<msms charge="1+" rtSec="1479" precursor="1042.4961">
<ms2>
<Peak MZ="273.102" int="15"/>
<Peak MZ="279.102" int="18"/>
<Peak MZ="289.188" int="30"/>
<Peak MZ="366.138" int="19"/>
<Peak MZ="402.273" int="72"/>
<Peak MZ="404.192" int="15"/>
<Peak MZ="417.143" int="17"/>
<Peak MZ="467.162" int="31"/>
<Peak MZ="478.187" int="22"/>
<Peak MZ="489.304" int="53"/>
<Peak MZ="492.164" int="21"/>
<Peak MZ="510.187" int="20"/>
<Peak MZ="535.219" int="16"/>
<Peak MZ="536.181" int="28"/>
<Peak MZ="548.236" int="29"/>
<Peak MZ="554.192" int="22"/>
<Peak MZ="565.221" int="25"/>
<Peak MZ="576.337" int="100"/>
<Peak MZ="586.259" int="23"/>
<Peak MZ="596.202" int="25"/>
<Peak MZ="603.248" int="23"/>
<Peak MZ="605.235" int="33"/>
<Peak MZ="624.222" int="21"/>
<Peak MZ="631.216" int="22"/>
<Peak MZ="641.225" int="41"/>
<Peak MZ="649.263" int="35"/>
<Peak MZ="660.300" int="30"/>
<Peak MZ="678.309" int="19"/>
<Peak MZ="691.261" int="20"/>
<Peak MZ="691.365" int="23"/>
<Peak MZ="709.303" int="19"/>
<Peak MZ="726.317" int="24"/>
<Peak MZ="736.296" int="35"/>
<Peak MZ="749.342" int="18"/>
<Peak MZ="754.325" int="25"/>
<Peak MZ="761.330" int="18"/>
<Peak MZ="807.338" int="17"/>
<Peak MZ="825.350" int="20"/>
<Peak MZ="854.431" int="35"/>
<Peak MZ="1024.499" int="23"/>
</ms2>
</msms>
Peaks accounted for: [(289.188, "y3"), (402.273, "y4"), (489.304, "y5"), (576.337, "y6"), (691.365, "y7"), (854.431, "y8"), (467.162, "b4"), (554.192, "b5"), (641.225, "b6"), (825.350, "b8"), (536.181, "b5-H2O"), (736.296, "b7-H2O"), (807.338, "b8-H2O"), (279.102, "int. YD")]
Best candidate: GMYDSSLAAK
Certainty: 99%
Also possible: -
Elemental formula: C44H71N11O16S
Theoretical neutral mass: 1041.4801 Da
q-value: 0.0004
Protein: Peroxisomal acyl-coenzyme A oxidase 3 (ACOX3, O15254)
Organism: Homo sapiens
Precursor neutral mass: 1041.489 Da
Order taken from the database: G1-M2, A9-K10

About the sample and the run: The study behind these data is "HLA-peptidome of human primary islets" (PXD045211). The sample was obtained from Homo sapiens. The sample: material: pancreatic islets; clinical group: non-diabetic donor; treatment: none (untreated); extract: HLA class I-bound peptides (W6/32 immunoprecipitation). No digest: the peptides were measured without adding a protease. Note that the instrument was timsTOF SCP.